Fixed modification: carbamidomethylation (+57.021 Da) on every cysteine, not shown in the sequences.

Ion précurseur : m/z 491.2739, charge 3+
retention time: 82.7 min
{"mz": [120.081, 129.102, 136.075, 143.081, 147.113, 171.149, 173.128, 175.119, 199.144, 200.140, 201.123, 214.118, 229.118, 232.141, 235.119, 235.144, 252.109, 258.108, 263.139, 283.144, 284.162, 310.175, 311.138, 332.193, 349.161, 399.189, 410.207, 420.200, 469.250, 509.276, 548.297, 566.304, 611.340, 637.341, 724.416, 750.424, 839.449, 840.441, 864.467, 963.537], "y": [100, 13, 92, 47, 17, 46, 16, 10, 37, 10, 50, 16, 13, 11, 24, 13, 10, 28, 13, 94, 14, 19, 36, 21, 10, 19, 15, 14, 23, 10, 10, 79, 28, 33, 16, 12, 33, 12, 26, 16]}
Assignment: FYVVVNIAPHNAK
Estimated confidence: 99%
PTMs: none; Formula: C70H106N18O17; Theoretical neutral mass: 1470.7983 Da; Mass error: +1.0 ppm; Share of listed intensity explained: 75%; Order not fixed by the main ion series: F1-Y2, N11-A12
Ion assignments: 120.081: F immonium, 129.102: y1-H2O, 136.075: Y immonium, 147.113: y1, 171.149: int(VV-CO), 199.144: int(VV), 200.140: y2-H2O, 201.123: y2-NH3, 214.118: int(VN), 235.119: int(PH), 235.144: int(YV-CO), 252.109: int(HN), 263.139: int(YV), 283.144: a2, 311.138: b2, 332.193: y3, 349.161: int(PHN), 410.207: b3, 420.200: int(APHN), 469.250: y4, 509.276: b4, 566.304: y5, 637.341: y6, 750.424: y7, 864.467: y8, 963.537: y9

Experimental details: Proteins were proteolysed with trypsin. Spectra were recorded on Q Exactive using HCD fragmentation.